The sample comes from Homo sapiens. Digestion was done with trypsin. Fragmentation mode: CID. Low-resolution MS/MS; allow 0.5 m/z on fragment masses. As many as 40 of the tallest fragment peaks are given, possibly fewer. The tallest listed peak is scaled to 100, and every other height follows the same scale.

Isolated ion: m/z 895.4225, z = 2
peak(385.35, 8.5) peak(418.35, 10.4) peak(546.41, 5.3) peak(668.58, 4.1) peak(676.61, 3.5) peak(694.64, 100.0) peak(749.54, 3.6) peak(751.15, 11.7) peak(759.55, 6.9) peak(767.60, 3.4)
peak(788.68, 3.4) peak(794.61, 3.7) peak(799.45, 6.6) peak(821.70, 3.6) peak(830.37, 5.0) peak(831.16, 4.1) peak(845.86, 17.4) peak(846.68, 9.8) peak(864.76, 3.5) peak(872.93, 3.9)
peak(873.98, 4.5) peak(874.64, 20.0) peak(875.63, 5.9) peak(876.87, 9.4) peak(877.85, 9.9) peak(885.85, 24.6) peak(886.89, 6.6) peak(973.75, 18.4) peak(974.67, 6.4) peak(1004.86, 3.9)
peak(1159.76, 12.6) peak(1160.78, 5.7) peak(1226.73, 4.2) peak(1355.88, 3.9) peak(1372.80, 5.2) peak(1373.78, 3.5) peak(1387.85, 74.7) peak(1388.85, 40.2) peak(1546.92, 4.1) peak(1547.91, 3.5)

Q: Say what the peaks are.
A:
385.35 b4-H2O
418.35 y3
546.41 y4
694.64 y11 2+
751.15 y12 2+
759.55 y6
794.61 y13 2+
799.45 b7-H2O
874.64 y7
875.63 y7 M+1
973.75 y8
974.67 y8 M+1
1159.76 y9
1160.78 y9 M+1
1226.73 b11-H2O
1355.88 b12-NH3
1372.80 b12
1373.78 b12 M+1
1387.85 y11
1388.85 y11 M+1
1546.92 b13
1547.91 b13 M+1

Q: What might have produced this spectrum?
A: AMSIPMWVDNVQC(pam)PK
Probability: 90%

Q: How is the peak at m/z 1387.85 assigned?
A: Peak at m/z 1387.85, assigned y11: the last 11 residues (PMWVDNVQCPK), charge 1+.

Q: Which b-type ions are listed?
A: b12 and b13.

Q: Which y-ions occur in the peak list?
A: y3, y4, y6, y7, y8, y9, y11, y12 and y13.

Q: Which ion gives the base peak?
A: The peak at m/z 694.64 comes from y11 2+, that is, the last 11 residues (PMWVDNVQCPK), charge 2+.